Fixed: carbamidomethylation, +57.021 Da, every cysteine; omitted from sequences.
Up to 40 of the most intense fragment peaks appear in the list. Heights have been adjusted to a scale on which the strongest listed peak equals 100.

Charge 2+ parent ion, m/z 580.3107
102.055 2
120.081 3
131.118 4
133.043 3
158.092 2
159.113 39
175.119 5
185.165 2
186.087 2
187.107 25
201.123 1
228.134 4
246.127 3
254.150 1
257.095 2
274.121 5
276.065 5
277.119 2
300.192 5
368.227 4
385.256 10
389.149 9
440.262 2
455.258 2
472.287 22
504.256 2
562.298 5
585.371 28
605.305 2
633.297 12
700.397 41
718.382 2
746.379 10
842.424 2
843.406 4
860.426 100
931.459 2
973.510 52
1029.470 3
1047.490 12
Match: SVICDISPLR [99%]
Formula: C49H86N14O16S; Theoretical neutral mass: 1158.6067 Da; Mass error: +0.1 ppm; Share of listed intensity explained: 83%; Bond coverage: 7 of 9; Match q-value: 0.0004; Measured neutral mass: 1158.607 Da
Annotation:
- y1 +R, 175.12
- y3 +PL, 385.26
- y4 +S, 472.29
- y5 +I, 585.37
- y6 +D, 700.40
- y7 +C, 860.43
- y8 +I, 973.51
- b2 +SV, 187.11
- b3 +I, 300.19
- y1-NH3, 158.09
- y3-NH3, 368.23
- y4-NH3, 455.26
- y7-H2O, 842.42
- y7-NH3, 843.41
- a2, 159.11
- internal-IS, 201.12
- internal-IC-CO, 246.13
- internal-IC, 274.12
- internal-CD, 276.07
- internal-ICD, 389.15
- C(cam) immonium, 133.04

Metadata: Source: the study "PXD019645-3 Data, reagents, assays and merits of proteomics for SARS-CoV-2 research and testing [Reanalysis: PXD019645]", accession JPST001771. Experimental condition: material: cells. The protease here was trypsin. Recorded on Orbitrap Fusion Lumos.